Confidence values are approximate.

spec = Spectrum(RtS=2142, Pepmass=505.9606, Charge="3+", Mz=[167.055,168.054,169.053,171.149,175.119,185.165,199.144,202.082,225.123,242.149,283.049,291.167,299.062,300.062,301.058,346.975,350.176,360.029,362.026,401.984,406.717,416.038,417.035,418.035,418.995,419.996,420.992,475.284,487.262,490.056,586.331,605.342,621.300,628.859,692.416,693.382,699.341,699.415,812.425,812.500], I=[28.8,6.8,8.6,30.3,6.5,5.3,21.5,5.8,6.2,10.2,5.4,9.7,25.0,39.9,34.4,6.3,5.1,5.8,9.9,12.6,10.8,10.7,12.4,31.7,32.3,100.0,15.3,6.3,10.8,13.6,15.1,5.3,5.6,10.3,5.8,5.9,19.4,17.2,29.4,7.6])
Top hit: LQEPVHIIVGTPGR (0.90)
Mods: none | Elemental formula: C68H114N20O19 | Calculated monoisotopic mass: 1514.8569 Da | Share of listed intensity explained: 15% | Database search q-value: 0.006 | Observed mass: 1514.860 Da | Residues the ladder does not order: L1-Q2, E3-V5, G10-G13
Assignments: 175.119 -> y1; 487.262 -> y5; 586.331 -> y6; 699.415 -> y7; 812.500 -> y8; 475.284 -> y9(2+); 242.149 -> b2; 628.859 -> y12-18(2+); 693.382 -> y13-17(2+); 225.123 -> b2-17

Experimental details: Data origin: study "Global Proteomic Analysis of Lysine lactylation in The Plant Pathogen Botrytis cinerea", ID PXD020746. Proteome-wide survey of lysine lactylation in the necrotrophic plant pathogen Botrytis cinerea. Mycelial proteins from a pooled set of cultures were digested, lactylated peptides were enriched with a pan anti-lactyllysine antibody and identified by LC-MS/MS; there is no comparison between conditions. Sample conditions: organism: Botrytis cinerea; strain: B05.10; material: mycelium; genotype: wild type; medium: YEPD; extract: anti-lactyllysine enriched tryptic peptides. The proteins had been digested by trypsin. Mass spectrometer Q Exactive HF, fragmentation HCD.